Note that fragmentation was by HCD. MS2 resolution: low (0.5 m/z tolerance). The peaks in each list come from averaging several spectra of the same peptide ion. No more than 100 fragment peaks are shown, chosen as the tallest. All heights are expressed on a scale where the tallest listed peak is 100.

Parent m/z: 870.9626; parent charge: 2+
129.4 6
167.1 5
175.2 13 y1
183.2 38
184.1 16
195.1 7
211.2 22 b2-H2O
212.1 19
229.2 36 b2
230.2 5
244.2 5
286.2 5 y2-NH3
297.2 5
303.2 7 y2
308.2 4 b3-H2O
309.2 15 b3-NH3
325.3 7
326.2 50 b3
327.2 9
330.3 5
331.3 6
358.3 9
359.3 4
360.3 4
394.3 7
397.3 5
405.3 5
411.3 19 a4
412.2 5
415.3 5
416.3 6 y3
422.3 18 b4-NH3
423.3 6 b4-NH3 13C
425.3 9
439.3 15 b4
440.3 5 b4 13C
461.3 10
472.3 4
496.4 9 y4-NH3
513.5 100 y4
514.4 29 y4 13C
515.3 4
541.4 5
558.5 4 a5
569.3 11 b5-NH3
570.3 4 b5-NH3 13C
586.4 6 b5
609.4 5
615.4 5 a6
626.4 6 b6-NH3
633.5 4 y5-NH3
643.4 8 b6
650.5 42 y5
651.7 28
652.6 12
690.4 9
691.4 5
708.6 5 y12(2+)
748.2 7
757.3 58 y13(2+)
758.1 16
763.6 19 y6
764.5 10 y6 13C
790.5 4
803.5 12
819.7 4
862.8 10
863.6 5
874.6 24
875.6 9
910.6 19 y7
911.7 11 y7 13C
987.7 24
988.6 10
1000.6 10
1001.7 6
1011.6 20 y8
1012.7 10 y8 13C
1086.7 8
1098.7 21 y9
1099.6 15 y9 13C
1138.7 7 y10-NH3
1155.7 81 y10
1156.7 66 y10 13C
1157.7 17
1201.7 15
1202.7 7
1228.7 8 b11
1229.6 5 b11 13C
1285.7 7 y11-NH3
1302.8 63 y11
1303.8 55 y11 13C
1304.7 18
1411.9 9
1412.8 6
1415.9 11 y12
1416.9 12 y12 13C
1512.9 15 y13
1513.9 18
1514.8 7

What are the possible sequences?
NNPLFGSTFLHPLQR
Confidence in the match: high, 99%

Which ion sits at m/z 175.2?
The identity of the m/z 175.2 peak is y1: the last residue (R), charge 1+.

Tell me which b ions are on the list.
b2, b3, b4, b5, b6 and b11.

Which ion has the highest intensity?
That peak, m/z 513.5, is y4: the last 4 residues (PLQR), charge 1+.